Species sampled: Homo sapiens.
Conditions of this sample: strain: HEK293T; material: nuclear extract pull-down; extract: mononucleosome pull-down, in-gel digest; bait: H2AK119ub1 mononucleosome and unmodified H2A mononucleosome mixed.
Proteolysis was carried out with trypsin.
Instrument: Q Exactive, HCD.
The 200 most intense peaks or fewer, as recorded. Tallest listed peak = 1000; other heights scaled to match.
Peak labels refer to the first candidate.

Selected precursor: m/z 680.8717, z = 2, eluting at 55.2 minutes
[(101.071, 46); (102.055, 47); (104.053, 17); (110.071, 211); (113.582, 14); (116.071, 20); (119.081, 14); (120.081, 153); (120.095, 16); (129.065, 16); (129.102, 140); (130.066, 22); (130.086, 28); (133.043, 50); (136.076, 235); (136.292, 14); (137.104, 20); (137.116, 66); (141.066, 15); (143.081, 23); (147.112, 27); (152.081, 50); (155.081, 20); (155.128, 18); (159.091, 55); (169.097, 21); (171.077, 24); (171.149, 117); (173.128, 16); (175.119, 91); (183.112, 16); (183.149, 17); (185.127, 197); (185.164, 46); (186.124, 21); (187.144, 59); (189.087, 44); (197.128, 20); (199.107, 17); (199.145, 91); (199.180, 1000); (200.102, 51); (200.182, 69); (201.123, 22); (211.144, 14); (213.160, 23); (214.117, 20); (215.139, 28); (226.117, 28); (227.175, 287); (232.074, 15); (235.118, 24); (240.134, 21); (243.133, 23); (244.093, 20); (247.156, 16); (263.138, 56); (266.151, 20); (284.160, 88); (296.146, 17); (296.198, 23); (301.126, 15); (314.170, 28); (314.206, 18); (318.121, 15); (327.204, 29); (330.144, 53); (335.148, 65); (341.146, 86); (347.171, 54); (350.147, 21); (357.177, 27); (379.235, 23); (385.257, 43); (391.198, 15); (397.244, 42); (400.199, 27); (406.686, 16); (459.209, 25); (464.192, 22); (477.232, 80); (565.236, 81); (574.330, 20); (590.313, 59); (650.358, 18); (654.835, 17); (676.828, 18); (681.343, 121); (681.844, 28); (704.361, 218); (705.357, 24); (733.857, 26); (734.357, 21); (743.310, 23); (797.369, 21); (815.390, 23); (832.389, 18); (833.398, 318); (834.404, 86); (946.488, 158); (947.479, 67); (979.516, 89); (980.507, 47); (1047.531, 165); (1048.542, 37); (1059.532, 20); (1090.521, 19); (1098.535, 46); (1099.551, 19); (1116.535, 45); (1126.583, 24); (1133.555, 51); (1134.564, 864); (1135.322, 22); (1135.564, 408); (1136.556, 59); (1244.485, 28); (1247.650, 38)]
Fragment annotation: 185.127 y1 +R[+10.0083]; 314.170 y2 +E; 477.232 y3 +Y; 590.313 y4 +L; 704.361 y5 +N; 833.398 y6 +E; 946.488 y7 +L; 1047.531 y8 +T; 1134.564 y9 +S; 1247.650 y10 +I; 227.175 b2 +LI; 314.206 b3 +S; 815.390 y6-18; 296.198 b3-18; 397.244 b4-18; 199.180 a2; 171.077 internal-ST-18; 173.128 internal-IS-28; 183.112 internal-IS-18; 187.144 internal-TL-28; 189.087 internal-ST; 197.128 internal-TL-18; 201.123 internal-IS; 215.139 internal-TL; 243.133 internal-LE; 244.093 internal-EN; 357.177 internal-LEN; 391.198 internal-NLY; 102.055 immonium E; 136.076 immonium Y; 200.182 a2 iso1; 834.404 y6 iso1; 1048.542 y8 iso1; 1135.564 y9 iso1
Rank 1: LISTLENLYER[+10.0083]
Conf.: firm
Theoretical neutral mass: 1359.7273 Da
Precursor error: +1.1 ppm
Share of listed intensity explained: 59%
Cleavages seen: 10 of 10
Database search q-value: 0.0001
Source protein: RecQ-like DNA helicase BLM (BLM, P54132)
Neutral mass: 1359.729 Da